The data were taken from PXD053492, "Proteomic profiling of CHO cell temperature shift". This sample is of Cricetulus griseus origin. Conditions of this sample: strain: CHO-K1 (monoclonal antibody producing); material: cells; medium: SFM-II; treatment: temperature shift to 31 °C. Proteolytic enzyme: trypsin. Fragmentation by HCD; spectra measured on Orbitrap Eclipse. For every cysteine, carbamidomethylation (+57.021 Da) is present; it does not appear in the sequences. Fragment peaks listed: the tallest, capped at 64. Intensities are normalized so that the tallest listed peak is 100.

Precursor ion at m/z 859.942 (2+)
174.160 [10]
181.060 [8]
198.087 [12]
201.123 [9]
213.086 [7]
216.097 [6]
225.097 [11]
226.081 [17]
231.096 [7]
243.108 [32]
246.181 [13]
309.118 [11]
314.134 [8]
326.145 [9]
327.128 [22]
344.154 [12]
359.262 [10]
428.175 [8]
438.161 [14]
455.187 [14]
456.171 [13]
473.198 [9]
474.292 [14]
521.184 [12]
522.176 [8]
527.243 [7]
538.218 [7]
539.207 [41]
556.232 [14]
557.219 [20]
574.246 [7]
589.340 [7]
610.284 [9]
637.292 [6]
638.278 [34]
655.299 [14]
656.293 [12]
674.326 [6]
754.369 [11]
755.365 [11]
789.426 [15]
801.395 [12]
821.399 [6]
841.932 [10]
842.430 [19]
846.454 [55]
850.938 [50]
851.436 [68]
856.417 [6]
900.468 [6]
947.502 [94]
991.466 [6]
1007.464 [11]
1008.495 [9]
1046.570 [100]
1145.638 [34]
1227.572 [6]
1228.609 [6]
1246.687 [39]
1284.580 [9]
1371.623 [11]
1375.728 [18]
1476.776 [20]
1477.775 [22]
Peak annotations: {"1046.570": "y10+", "947.502": "y9+", "851.436": "p-NH3++", "846.454": "y8+", "850.938": "p-H2O++", "1246.687": "y12+", "1145.638": "y11+", "243.108": "b2+", "1477.775": "y14+ 13C", "327.128": "b3-NH3+", "557.219": "b5-NH3+", "1476.776": "y14+", "1375.728": "y13+", "226.081": "b2-NH3+", "789.426": "y7+", "474.292": "y4+", "655.299": "b6-H2O+", "556.232": "b5-H2O+", "455.187": "b4-H2O+", "456.171": "b4-NH3+", "246.181": "y2+", "344.154": "b3+", "656.293": "b6-NH3+", "198.087": "internal-NT-H2O", "225.097": "b2-H2O+", "754.369": "b7-H2O+", "359.262": "y3+", "473.198": "b4+", "326.145": "b3-H2O+", "201.123": "internal-TV", "231.096": "internal-TE", "213.086": "internal-TE-H2O", "574.246": "b5+", "1227.572": "b12-H2O+", "216.097": "internal-NT"}
Proposed peptide: QNTETVVTGSLDDLVK
Confidence: near certain, 99%
Formula: C72H123N19O29 | Explained intensity: 72% | Bond coverage: 11 of 15 | Residues the ladder does not order: Q1-N2, S10-D12, V15-K16